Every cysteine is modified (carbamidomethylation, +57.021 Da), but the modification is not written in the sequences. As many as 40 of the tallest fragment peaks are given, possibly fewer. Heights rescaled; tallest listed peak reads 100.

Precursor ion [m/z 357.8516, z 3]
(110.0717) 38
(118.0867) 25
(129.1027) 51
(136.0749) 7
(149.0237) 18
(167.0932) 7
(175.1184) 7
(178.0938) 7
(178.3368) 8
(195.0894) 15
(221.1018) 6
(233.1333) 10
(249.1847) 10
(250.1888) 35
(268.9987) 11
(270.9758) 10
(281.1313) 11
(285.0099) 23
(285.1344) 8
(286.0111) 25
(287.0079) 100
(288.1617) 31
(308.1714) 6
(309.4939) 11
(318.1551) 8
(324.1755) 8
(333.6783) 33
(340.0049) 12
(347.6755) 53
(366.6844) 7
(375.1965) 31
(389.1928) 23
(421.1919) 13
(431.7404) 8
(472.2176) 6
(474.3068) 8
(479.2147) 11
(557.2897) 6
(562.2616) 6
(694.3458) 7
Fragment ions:
* 118.09 = y1
* 557.29 = b5
* 694.35 = b6
* 347.68 = b6²⁺
* 421.19 = b7²⁺
* 110.07 = H immonium
Proposed sequence: SKGHFHM(ox)IV [good]
Formula: C48H74N14O12S; Monoisotopic mass: 1070.5331 Da; Explained intensity: 20%; Cleavages seen: 4 of 8; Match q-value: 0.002; Source protein: Semenogelin-2 (SEMG2, Q02383); Residues: 119-127; Protein's organism: Homo sapiens; Measured neutral mass: 1070.533 Da; Specificity: one end was not made by the enzyme; Order taken from the database: S1-F5

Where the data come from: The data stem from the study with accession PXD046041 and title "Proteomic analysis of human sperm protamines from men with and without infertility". The biological material was derived from Homo sapiens. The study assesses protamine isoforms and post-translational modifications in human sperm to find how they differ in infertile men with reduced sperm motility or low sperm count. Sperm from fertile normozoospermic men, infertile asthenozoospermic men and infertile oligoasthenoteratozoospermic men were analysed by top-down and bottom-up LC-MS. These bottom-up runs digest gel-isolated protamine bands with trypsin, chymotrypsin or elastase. Sample details: material: sperm; extract: acid-extracted protamines, gel bands of protamine 1 and 2. Digestion: trypsin. Acquisition instrument: Orbitrap Fusion Lumos.